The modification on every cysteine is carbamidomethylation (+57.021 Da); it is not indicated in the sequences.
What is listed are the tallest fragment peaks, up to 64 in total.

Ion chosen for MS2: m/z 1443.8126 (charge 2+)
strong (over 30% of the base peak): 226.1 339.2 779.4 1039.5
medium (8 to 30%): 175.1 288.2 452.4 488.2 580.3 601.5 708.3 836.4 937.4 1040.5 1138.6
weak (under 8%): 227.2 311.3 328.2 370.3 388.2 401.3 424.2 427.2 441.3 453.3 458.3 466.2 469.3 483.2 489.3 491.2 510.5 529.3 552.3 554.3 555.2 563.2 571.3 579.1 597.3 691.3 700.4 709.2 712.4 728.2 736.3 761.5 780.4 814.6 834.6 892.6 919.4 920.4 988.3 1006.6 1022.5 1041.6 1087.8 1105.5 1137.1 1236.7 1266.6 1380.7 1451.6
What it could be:
1. [Delta:H(2)C(2)]-AQILQQAGTSVLAQANQVPQNVLSLLR (90%)
Bond coverage: 20 of 26
Order not fixed by the main ion series: A1-Q2, S10-L12, A13-A15, P19-Q20
Annotated peaks:
| m/z | ion |
|---|---|
| 175.1 | y1 |
| 288.2 | y2 |
| 401.3 | y3 |
| 488.2 | y4 |
| 601.5 | y5 |
| 700.4 | y6 |
| 814.6 | y7 |
| 1039.5 | y9 |
| 1138.6 | y10 |
| 1266.6 | y11 |
| 1380.7 | y12 |
| 226.1 | b2 |
| 339.2 | b3 |
| 452.4 | b4 |
| 580.3 | b5 |
| 708.3 | b6 |
| 779.4 | b7 |
| 836.4 | b8 |
| 937.4 | b9 |
| 1236.7 | b12 |
| 1022.5 | y9-17 |
| 563.2 | b5-17 |
| 691.3 | b6-17 |
| 761.5 | b7-18 |
| 919.4 | b9-18 |
| 1006.6 | b10-18 |
| 1105.5 | b11-18 |
| 311.3 | a3 |
| 424.2 | a4 |
| 552.3 | a5 |
| 453.3 | b4+i |
| 489.3 | y4+i |
| 709.2 | b6+i |
| 780.4 | b7+i |
| 1040.5 | y9+i |

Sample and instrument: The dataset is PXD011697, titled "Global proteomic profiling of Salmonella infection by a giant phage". Source species: Salmonella phage SPN3US. The sample: material: cells; medium: M9CA medium with glucose. Protein cleavage by trypsin. Note that the instrument was Orbitrap Fusion Lumos. Fragment m/z values are accurate only to about 0.5.